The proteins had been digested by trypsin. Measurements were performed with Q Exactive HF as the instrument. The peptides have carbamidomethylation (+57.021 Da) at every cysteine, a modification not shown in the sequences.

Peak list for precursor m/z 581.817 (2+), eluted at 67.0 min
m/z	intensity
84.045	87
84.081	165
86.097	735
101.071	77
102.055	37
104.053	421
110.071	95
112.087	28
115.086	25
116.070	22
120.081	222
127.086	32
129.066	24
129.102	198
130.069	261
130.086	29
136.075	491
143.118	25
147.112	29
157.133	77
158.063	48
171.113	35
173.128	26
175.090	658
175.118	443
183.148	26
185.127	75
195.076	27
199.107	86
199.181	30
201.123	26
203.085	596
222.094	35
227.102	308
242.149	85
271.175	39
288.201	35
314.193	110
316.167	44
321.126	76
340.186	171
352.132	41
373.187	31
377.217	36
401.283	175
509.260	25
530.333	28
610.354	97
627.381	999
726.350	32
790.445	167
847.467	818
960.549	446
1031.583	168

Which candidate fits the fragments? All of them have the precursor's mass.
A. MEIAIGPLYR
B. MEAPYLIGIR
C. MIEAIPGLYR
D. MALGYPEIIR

(D)
The b and y ions that match come to 2 for A, 3 for B, 2 for C and 13 for D.

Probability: 0.99
Marked peaks: 84.045 is imm(E-H2O), 86.097 is imm(L/I), 102.055 is imm(E), 104.053 is imm(M), 112.087 is imm(R-NH3), 136.075 is imm(Y), 143.118 is internal LG-CO, 157.133 is internal AL-CO, 171.113 is internal LG, 175.090 is a2, 175.118 is y1, 185.127 is internal AL, 199.107 is internal PE-CO, 203.085 is b2, 227.102 is internal PE, 242.149 is internal ALG, 271.175 is y2-NH3, 288.201 is y2, 314.193 is y5^2+, 316.167 is b3, 340.186 is internal PEI, 373.187 is b4, 401.283 is y3, 530.333 is y4, 610.354 is y5-NH3, 627.381 is y5, 790.445 is y6, 847.467 is y7, 960.549 is y8, 1031.583 is y9